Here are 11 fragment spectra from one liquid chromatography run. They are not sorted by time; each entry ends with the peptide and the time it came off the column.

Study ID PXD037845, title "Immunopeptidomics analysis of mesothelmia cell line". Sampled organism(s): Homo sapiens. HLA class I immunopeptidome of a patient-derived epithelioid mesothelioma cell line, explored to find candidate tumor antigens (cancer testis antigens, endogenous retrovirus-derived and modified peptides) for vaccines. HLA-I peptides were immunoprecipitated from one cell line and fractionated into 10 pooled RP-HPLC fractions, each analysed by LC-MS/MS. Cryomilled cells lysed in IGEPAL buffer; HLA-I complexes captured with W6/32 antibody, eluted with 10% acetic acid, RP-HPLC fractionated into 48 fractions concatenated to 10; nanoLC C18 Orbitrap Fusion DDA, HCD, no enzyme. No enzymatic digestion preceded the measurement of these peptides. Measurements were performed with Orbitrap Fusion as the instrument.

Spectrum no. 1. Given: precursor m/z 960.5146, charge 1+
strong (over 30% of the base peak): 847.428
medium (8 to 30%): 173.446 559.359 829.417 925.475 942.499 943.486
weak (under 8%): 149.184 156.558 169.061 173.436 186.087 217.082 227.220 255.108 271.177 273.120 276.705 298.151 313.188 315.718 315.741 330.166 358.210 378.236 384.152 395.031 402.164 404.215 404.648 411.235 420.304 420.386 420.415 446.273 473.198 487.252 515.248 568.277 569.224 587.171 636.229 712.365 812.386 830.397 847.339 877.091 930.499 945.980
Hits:
#1 GQSELASRL | 99%
Peak annotations:
186.087	b(2)
273.120	b(3)
330.166	int(SEL)
384.152	b(4)-H2O
402.164	b(4)
446.273	y(4)
487.252	a(5)
515.248	b(5)
559.359	y(5)
568.277	b(6)-H2O
812.386	b(8)-NH3
829.417	b(8)
942.499	parent-H2O
943.486	parent-NH3
Retention time: 34.8 min

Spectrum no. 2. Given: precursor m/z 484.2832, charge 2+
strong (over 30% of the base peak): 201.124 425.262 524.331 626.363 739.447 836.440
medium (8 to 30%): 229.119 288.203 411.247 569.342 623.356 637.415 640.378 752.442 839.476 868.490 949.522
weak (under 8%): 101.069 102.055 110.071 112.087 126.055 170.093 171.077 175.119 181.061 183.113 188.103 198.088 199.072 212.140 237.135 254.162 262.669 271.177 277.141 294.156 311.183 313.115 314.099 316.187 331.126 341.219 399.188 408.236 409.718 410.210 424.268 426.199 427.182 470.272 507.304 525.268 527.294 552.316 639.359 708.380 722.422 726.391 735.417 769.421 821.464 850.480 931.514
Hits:
#1 VELGPRPTV | 99%
Peak annotations:
102.055	E immonium
112.087	R-NH3 immonium
201.124	a(2)
229.119	b(2)
254.162	int(PR)
311.183	int(GPR)
316.187	y(3)
408.236	int(GPRP)
424.268	int(LGPR)
552.316	y(5)-NH3
569.342	y(5)
626.363	y(6)
722.422	y(7)-NH3
739.447	y(7)
850.480	b(8)
868.490	y(8)
Likely interfering peptide: QSDLVHRI, 2+, precursor 484.27. Ions: y(2) 288.203, b(3) 331.126, y(3) 425.262, y(4) 524.331, y(5) 637.415, y(6) 752.442, b(7) 836.440, y(7) 839.476
Retention time: 41.2 min

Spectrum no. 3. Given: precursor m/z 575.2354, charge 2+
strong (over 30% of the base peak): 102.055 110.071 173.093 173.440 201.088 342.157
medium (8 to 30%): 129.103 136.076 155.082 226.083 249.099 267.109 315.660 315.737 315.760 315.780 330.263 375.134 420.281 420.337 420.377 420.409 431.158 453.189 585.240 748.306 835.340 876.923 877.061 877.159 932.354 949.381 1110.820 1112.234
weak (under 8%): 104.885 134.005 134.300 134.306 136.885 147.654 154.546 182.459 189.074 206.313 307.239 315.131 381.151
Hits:
#1 AENSYNEHW | 99%
Peak annotations:
102.055	E immonium
110.071	H immonium
136.076	Y immonium
173.093	a(2)
201.088	b(2)
249.099	int(EH-H2O)
267.109	int(EH)
315.131	b(3)
342.157	y(2)
381.151	int(NEH)
453.189	y(3)-H2O
585.240	y(4)
748.306	y(5)
835.340	y(6)
932.354	y(7)-NH3
949.381	y(7)
Retention time: 35.0 min

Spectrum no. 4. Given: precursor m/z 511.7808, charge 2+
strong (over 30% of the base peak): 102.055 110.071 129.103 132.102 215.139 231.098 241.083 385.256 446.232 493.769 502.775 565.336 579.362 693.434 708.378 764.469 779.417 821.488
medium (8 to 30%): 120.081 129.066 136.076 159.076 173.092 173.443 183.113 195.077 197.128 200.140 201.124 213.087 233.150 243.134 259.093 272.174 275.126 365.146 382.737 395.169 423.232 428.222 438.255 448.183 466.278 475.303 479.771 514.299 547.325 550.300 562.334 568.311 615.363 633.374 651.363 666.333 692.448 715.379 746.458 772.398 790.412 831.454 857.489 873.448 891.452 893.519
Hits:
#1 EEAKKFGTI | 99%
Peak annotations:
102.055	a(1)
120.081	F immonium
132.102	y(1)
159.076	int(GT)
200.140	int(AK)
215.139	y(2)-H2O
231.098	a(2)
233.150	y(2)
241.083	b(2)-H2O
259.093	b(2)
382.737	y(7)^2+
438.255	y(8)-H2O^2+
446.232	b(8)^2+
475.303	int(AKKF)
502.775	parent-H2O^2+
547.325	y(5)-H2O
565.336	y(5)
568.311	b(5)-H2O
693.434	y(6)
715.379	b(6)-H2O
746.458	y(7)-H2O
764.469	y(7)
772.398	b(7)-H2O
790.412	b(7)
873.448	b(8)-H2O
891.452	b(8)
893.519	y(8)
Retention time: 49.1 min

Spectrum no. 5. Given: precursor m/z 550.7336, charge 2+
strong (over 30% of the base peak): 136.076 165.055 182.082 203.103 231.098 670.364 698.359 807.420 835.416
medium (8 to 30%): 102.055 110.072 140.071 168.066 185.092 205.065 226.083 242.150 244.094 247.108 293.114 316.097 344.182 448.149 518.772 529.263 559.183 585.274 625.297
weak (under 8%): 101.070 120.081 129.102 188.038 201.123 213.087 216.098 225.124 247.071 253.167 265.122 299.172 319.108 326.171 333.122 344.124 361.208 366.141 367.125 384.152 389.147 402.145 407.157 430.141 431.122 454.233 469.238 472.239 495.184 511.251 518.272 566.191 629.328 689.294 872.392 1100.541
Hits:
#1 TELQGM(ox)NEY | 99%
Peak annotations:
101.070	Q immonium
102.055	E immonium
136.076	Y immonium
182.082	y(1)
203.103	a(2)
213.087	b(2)-H2O
231.098	b(2)
293.114	y(2)-H2O
299.172	int(LQG)
319.108	int(GM(ox)N)
326.171	b(3)-H2O
333.122	int(QGM(ox))
344.182	b(3)
407.157	y(3)-H2O
448.149	int(GM(ox)NE)
454.233	b(4)-H2O
472.239	b(4)
511.251	b(5)-H2O
529.263	b(5)
Retention time: 37.3 min

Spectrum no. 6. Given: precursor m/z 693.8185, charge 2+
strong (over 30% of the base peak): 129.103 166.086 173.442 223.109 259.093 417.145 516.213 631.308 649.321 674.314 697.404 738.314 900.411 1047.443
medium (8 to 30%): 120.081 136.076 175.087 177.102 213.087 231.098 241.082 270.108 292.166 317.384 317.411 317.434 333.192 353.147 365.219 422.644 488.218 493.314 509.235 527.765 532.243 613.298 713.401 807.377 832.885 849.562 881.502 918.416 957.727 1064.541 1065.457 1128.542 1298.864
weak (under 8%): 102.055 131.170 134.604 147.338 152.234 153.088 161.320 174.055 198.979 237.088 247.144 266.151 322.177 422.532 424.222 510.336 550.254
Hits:
#1 EEYKVPDGM(ox)VGF | 99%
Peak annotations:
102.055	a(1)
120.081	F immonium
136.076	Y immonium
166.086	y(1)
213.087	int(PD)
223.109	y(2)
231.098	a(2)
241.082	b(2)-H2O
259.093	b(2)
270.108	int(PDG)
292.166	int(YK)
322.177	y(3)
417.145	int(PDGM(ox))
516.213	int(PDGM(ox)V)
532.243	b(4)-H2O
550.254	b(4)
631.308	b(5)-H2O
649.321	b(5)
674.314	y(7)-CH4SO
738.314	y(7)
900.411	b(8)-H2O
918.416	b(8)
1047.443	b(9)-H2O
1064.541	y(10)-CH4SO
1065.457	b(9)
1128.542	y(10)
Retention time: 61.8 min

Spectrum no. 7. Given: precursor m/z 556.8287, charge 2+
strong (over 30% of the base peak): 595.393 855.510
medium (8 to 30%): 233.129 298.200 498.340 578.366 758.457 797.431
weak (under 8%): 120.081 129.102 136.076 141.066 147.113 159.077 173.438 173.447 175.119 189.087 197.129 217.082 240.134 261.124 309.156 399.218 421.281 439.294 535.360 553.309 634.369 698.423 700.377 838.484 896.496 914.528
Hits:
#1 ASVPYPPLLR | 99%
Peak annotations:
136.076	Y immonium
141.066	b(2)-H2O
159.077	b(2)
175.119	y(1)
197.129	int(VP)
233.129	int(PY-CO)
240.134	b(3)-H2O
261.124	int(PY)
298.200	y(5)^2+
421.281	int(PPLL)
498.340	y(4)
578.366	y(5)-NH3
595.393	y(5)
758.457	y(6)
838.484	y(7)-NH3
855.510	y(7)
Retention time: 68.7 min

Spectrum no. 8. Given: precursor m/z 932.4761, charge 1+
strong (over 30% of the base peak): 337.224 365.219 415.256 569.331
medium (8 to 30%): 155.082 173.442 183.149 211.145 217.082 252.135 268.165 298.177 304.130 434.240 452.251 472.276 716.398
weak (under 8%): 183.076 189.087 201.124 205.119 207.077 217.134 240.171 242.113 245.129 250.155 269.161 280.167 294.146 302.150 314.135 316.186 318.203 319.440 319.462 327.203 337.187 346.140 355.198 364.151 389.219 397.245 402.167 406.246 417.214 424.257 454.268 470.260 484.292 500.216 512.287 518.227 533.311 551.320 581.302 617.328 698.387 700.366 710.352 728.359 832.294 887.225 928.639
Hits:
#1 SEFPGPLSV | 99%
Peak annotations:
155.082	int(PG)
183.149	int(PL-CO)
189.087	a(2)
201.124	int(LS)
205.119	y(2)
211.145	int(PL)
217.082	b(2)
217.134	int(FP-CO)
245.129	int(FP)
252.135	int(PGP)
268.165	int(GPL)
280.167	int(PLS-H2O)
298.177	int(PLS)
302.150	int(FPG)
318.203	y(3)
355.198	int(GPLS)
364.151	b(3)
365.219	int(PGPL)
397.245	y(4)-H2O
415.256	y(4)
452.251	int(PGPLS)
454.268	y(5)-H2O
472.276	y(5)
500.216	b(5)-H2O
518.227	b(5)
551.320	y(6)-H2O
569.331	y(6)
698.387	y(7)-H2O
700.366	a(7)
710.352	b(7)-H2O
716.398	y(7)
728.359	b(7)
Retention time: 79.0 min

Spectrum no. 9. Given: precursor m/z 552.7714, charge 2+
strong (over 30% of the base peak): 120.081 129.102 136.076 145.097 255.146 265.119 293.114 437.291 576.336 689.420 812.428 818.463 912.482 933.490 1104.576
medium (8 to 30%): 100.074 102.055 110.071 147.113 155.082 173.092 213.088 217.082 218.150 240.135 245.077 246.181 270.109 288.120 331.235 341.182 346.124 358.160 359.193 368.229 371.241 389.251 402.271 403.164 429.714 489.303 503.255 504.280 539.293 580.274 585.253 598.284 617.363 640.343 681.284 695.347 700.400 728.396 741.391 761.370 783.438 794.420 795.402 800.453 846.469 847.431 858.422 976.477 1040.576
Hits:
#1 YEATTGNLHV | 99%
Peak annotations:
100.074	y(1)-H2O
102.055	E immonium
110.071	H immonium
136.076	Y immonium
255.146	y(2)
265.119	a(2)
293.114	b(2)
368.229	y(3)
539.293	y(5)
640.343	y(6)
741.391	y(7)
794.420	y(8)-H2O
795.402	y(8)-NH3
812.428	y(8)
Retention time: 39.1 min

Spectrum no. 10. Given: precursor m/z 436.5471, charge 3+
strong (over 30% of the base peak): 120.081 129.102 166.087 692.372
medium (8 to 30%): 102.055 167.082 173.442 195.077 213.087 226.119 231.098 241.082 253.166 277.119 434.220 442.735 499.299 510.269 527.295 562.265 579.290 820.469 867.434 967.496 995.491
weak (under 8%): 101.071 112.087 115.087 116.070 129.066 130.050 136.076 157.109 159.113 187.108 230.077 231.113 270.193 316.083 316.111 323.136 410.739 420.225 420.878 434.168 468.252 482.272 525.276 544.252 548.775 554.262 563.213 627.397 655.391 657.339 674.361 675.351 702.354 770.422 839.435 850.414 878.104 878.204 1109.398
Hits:
#1 EENDKLRQEF | 99%
Peak annotations:
101.071	Q immonium
102.055	a(1)
112.087	R-NH3 immonium
120.081	F immonium
166.087	y(1)
230.077	int(ND)
231.098	a(2)
241.082	b(2)-H2O
270.193	int(LR)
277.119	y(2)-H2O
410.739	y(6)^2+
434.220	b(7)-H2O^2+
468.252	y(7)^2+
525.276	y(8)^2+
527.295	int(LRQE)
562.265	y(4)-NH3
579.290	y(4)
674.361	y(5)-H2O
675.351	y(5)-NH3
692.372	y(5)
820.469	y(6)
867.434	b(7)-H2O
995.491	b(8)-H2O
Retention time: 45.1 min

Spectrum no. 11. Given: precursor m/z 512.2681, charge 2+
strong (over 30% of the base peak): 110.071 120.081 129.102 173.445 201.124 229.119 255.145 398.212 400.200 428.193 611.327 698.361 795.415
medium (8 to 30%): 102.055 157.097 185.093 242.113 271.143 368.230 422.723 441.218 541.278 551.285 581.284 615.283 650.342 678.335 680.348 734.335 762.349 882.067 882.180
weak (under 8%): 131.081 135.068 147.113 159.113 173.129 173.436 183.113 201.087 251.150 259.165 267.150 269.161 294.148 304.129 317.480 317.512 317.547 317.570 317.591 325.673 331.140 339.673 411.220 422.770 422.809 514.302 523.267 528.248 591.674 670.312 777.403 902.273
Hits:
#1 VEPSGWIHV | 99%
Peak annotations:
102.055	E immonium
110.071	H immonium
157.097	int(PS-CO)
185.093	int(PS)
201.124	a(2)
229.119	b(2)
242.113	int(PSG)
251.150	int(IH)
255.145	y(2)
331.140	int(SGW)
368.230	y(3)
398.212	y(7)^2+
428.193	int(PSGW)
541.278	int(PSGWI)
611.327	y(5)
678.335	int(PSGWIH)
680.348	y(6)-H2O
698.361	y(6)
777.403	y(7)-H2O
795.415	y(7)
Retention time: 62.4 min